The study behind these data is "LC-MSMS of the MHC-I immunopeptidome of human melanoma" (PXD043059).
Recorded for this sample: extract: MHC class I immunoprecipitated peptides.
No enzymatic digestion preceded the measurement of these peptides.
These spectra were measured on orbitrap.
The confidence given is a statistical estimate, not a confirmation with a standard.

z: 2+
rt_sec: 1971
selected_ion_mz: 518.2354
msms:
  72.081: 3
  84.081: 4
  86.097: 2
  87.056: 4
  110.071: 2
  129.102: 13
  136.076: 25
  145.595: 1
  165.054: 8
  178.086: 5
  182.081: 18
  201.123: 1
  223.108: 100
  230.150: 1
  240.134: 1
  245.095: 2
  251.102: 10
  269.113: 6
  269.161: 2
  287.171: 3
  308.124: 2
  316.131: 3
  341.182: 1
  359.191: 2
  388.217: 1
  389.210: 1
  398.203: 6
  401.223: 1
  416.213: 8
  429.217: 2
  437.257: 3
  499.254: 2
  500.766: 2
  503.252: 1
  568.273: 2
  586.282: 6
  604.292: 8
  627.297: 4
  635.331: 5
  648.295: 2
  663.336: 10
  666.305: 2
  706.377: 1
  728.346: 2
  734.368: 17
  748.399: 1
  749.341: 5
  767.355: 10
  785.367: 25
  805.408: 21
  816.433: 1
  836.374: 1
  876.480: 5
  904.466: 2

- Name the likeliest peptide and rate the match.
  SYGTKETSY
Assignment confidence: very strong
Other contenders: none found

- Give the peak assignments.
  182.08 is y1 +Y, 269.11 is y2 +S, 627.30 is y5 +KET, 728.35 is y6 +T, 785.37 is y7 +G, 251.10 is b2 +SY, 308.12 is b3 +G, 666.31 is b6 +TKE, 767.36 is b7 +T, 648.30 is b6-H2O, 749.34 is b7-H2O, 836.37 is b8-H2O, 223.11 is a2, 230.15 is int. TK, 269.16 is int. GTK-H2O, 287.17 is int. GTK, 341.18 is int. TKE-H2O, 359.19 is int. TKE, 416.21 is int. GTKE, 84.08 is K-NH3 immonium, 136.08 is Y immonium